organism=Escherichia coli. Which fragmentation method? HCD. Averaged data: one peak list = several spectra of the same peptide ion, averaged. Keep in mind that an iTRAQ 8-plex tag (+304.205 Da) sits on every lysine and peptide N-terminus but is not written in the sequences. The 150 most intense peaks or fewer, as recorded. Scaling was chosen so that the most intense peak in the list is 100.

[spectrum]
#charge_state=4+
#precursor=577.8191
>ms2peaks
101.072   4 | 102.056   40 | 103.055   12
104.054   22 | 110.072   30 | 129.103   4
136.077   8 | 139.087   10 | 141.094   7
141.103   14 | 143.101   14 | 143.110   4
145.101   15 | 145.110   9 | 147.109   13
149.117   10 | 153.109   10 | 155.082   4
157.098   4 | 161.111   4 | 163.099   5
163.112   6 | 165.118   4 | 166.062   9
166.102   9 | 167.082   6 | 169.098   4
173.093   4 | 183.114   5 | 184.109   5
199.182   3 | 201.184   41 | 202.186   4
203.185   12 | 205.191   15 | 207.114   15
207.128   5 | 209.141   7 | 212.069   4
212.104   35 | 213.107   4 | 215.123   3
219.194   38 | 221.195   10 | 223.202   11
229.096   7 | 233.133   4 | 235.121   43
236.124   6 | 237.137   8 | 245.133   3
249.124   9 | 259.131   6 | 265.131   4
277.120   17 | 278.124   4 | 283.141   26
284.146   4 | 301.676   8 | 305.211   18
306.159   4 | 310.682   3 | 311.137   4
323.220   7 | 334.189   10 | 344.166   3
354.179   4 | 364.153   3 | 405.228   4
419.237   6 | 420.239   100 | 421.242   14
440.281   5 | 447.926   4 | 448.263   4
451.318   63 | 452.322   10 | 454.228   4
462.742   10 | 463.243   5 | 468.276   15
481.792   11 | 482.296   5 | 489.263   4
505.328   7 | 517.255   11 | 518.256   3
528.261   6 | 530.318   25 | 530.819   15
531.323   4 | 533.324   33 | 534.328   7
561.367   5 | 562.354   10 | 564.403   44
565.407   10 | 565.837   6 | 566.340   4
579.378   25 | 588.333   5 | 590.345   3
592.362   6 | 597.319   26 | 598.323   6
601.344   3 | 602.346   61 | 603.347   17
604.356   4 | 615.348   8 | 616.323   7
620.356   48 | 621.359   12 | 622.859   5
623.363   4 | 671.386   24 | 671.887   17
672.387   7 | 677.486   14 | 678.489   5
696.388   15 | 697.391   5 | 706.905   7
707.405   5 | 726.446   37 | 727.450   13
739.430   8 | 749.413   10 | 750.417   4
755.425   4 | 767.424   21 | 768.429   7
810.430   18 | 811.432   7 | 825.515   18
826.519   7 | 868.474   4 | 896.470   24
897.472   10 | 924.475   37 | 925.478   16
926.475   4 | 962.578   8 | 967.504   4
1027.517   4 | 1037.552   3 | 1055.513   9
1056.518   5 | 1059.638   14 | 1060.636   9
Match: DISFEAPNAPHVFQK
Match probability: 99%
Other contenders: nothing close
Monoisotopic mass: 2307.2473 Da
From protein: Protein-export protein SecB (secB, P0AG86)
Position in protein: 20-34
Residues whose order the peaks leave open: F13-Q14
Annotation:
immonium Q	101.072
immonium E	102.056
immonium H	110.072
internal APN	283.141
internal APN M+1	284.146
intact tag	305.211
internal APH	306.159
internal PHV	334.189
internal APNA	354.179
internal SFE	364.153
internal APHV	405.228
b_1	420.239
b_1 M+1	421.242
y_9+++	447.926
y_9+++ M+1	448.263
y_1	451.318
y_1 M+1	452.322
y_5++	481.792
y_5++ M+1	482.296
a_2	505.328
internal PNAPH	517.255
internal PNAPH M+1	518.256
y_6++	530.318
y_6++ M+1	530.819
y_6++ M+2	531.323
b_2	533.324
b_2 M+1	534.328
y_2-H2O	561.367
y_2-NH3	562.354
y_7++	565.837
y_7++ M+1	566.340
a_3	592.362
b_3-H2O	602.346
b_3-H2O M+1	603.347
b_3-H2O M+2	604.356
internal PNAPHV	616.323
b_3	620.356
b_3 M+1	621.359
y_8++	622.859
y_8++ M+1	623.363
y_9++	671.386
y_9++ M+1	671.887
y_9++ M+2	672.387
y_10++	706.905
y_10++ M+1	707.405
y_3	726.446
y_3 M+1	727.450
a_4	739.430
b_4-H2O	749.413
b_4-H2O M+1	750.417
b_4	767.424
b_4 M+1	768.429
y_4	825.515
y_4 M+1	826.519
a_5	868.474
b_5	896.470
b_5 M+1	897.472
y_5	962.578
b_6	967.504
y_6	1059.638
y_6 M+1	1060.636